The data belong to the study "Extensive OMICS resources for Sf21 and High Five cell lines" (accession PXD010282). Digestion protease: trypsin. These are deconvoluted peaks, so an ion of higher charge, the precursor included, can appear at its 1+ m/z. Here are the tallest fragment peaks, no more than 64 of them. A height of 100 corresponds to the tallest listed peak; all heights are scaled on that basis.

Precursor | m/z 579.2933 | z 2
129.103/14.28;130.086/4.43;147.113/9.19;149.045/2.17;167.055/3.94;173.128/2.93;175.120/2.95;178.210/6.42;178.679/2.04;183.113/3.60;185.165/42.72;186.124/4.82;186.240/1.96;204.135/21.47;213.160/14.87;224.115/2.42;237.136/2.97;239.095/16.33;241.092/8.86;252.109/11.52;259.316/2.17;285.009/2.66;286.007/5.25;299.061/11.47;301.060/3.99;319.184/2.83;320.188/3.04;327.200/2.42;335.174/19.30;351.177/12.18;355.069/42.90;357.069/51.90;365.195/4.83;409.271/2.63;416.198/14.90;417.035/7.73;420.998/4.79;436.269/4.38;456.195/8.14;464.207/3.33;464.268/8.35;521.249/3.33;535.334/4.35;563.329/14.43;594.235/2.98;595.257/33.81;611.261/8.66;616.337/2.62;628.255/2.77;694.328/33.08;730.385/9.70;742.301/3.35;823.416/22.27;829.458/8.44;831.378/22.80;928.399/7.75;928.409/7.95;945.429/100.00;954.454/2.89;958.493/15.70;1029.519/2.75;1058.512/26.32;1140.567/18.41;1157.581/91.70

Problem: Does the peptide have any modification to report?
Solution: Nope.

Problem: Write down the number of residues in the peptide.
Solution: Length: 10 residues.

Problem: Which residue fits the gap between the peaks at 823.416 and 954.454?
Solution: The gap is 131.038, which matches methionine (M), residue mass 131.040.

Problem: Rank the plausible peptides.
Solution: VINHVMEMGK (confidence 99%)

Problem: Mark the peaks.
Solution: 129.103 (y1-H2O+), 130.086 (y1-NH3+), 147.113 (y1+), 185.165 (a2+), 186.124 (y2-H2O+), 204.135 (y2+), 213.160 (b2+), 224.115 (int. NH-CO), 237.136 (int. HV), 252.109 (int. NH), 327.200 (b3+), 335.174 (y3+), 351.177 (int. NHV), 365.195 (int. INH), 416.198 (y7++), 464.207 (y8-H2O++), 521.249 (y9-NH3++), 535.334 (a5+), 563.329 (b5+), 595.257 (y5+), 694.328 (y6+), 823.416 (b7+), 831.378 (y7+), 928.399 (y8-NH3+), 945.429 (y8+), 954.454 (b8+), 1058.512 (y9+), 1157.581 (p+)

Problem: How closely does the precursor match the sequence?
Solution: That is an error of -1.1 ppm, since the calculated m/z is 579.2939.

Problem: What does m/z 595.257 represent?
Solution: The ion observed at m/z 595.257 is y5+. It represents the last 5 residues (MEMGK), charge 1+.